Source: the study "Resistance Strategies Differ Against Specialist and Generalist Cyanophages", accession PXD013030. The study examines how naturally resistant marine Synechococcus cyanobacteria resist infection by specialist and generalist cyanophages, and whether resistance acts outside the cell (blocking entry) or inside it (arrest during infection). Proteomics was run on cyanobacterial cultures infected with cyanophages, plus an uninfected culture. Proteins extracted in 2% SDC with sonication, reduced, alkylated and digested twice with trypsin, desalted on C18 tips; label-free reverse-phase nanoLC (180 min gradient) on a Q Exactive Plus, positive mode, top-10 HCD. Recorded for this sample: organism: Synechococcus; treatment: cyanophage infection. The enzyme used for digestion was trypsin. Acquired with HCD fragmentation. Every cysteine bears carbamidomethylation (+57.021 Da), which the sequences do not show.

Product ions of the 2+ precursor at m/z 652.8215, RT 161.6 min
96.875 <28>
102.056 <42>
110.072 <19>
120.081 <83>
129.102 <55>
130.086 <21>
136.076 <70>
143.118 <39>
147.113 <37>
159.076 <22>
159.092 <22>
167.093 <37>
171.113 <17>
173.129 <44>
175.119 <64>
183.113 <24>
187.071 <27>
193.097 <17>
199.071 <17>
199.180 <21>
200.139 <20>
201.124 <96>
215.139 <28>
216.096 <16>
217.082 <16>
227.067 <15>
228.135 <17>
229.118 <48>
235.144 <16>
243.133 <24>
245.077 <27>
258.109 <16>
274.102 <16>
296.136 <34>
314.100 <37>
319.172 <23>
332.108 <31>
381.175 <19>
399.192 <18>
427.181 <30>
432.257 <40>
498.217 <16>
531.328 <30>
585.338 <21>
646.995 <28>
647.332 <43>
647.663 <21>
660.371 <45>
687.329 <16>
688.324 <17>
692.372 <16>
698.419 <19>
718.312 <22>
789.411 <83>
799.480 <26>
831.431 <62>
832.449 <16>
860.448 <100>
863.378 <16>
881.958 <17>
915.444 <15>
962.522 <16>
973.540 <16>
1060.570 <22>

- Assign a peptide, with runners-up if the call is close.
  EDSLAEEVLSGR [near certain, 99%]

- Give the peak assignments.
  a1 = 102.056 | y1 = 175.119 | a2 = 217.082 | b2-H2O = 227.067 | b2 = 245.077 | b3-H2O = 314.100 | y3 = 319.172 | b3 = 332.108 | b4-H2O = 427.181 | y4 = 432.257 | b5-H2O = 498.217 | y5 = 531.328 | y6 = 660.371 | y7 = 789.411 | y8 = 860.448 | y9 = 973.540 | y10 = 1060.570

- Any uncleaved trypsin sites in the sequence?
  Missed cleavages: none.

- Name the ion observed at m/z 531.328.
  The ion observed at m/z 531.328 is y5. It represents the last 5 residues (VLSGR), charge 1+.

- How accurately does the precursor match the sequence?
  Error +2.2 ppm vs. calculated m/z 652.8201.